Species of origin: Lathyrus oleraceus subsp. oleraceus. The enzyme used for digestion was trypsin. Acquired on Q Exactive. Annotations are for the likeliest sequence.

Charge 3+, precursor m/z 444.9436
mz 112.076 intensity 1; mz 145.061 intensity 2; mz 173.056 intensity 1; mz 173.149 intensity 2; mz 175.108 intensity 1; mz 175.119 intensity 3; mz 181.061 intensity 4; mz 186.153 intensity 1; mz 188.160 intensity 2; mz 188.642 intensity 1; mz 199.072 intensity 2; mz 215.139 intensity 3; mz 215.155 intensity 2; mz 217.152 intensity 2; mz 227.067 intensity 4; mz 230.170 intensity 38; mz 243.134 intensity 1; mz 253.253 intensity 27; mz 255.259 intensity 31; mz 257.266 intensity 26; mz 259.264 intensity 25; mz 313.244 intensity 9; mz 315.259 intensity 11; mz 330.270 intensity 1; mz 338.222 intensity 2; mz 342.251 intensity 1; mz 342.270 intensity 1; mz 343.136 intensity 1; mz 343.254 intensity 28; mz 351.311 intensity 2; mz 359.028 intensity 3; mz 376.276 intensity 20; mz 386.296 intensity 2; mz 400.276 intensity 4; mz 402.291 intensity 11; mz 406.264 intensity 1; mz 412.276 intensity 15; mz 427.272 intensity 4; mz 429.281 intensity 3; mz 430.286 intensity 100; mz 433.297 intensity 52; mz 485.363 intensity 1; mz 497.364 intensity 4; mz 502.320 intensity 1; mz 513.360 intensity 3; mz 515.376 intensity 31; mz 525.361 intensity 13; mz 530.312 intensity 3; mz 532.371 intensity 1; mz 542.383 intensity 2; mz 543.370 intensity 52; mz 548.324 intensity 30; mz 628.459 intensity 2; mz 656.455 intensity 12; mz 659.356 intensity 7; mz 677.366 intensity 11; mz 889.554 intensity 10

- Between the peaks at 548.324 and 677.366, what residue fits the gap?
  The spacing of 129.042 matches glutamate (E), whose residue mass is 129.043.

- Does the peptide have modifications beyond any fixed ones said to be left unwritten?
  Yes, it bears a TMT 6/10/11-plex tag on the N-terminus and a TMT 6/10/11-plex tag on K8.

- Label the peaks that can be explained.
  145.061 (internal DG-CO); 173.056 (internal DG); 188.642 (y1 2+); 215.139 (internal LE-CO); 217.152 (y2 2+); 230.170 (intact tag); 243.134 (internal LE); 315.259 (a1); 343.254 (b1); 376.276 (y1); 402.291 (a2); 412.276 (b2-H2O); 430.286 (b2); 433.297 (y2); 515.376 (a3); 525.361 (b3-H2O); 530.312 (y3-H2O); 543.370 (b3); 548.324 (y3); 628.459 (a4); 656.455 (b4); 659.356 (y4-H2O); 677.366 (y4)

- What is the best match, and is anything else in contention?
  * (+229.16)-LSILEDGK(+229.16) (confidence 0.99)

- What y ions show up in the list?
  y1, y2, y3 and y4.

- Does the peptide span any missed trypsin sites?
  No site was missed.

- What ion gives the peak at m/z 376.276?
  m/z 376.276, ion y1, the last residue (K), charge 1+.